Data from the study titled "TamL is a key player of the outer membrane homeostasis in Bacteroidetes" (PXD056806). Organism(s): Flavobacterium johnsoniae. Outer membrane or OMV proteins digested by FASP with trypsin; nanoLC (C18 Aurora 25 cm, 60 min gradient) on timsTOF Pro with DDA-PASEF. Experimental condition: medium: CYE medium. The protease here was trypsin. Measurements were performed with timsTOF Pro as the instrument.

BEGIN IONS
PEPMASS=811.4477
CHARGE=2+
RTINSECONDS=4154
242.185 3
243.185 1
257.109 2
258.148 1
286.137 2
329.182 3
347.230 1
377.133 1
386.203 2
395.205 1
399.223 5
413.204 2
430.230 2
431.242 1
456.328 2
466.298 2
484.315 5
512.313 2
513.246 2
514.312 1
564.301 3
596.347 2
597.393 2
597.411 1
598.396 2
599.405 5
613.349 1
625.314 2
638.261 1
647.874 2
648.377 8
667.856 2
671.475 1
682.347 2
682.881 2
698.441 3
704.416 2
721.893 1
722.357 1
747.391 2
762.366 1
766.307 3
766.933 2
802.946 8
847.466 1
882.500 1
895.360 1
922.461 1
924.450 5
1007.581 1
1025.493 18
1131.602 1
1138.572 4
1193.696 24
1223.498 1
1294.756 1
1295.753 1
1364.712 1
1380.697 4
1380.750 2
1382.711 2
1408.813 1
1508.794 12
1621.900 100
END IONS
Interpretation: IKEIITC[Carbamidomethyl]DFEIIK
Confidence: confident
Lower-ranked matches: none
Calculated monoisotopic mass: 1620.8797 Da
Explained intensity: 23%
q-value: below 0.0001
Neutral mass: 1620.881 Da
Order not shown by the fragments: E3-I4, C7-E10, I11-K13
Identified fragments: b2 = 242.19 | b4-H2O = 466.30 | b4 = 484.32 | y8++ = 513.25 | b5 = 597.39 | b10++ = 625.31 | y11-NH3++ = 682.35 | b6 = 698.44 | y6-NH3 = 747.39 | y7 = 924.45 | y8 = 1025.49 | y9 = 1138.57 | y11 = 1380.70 | y12 = 1508.79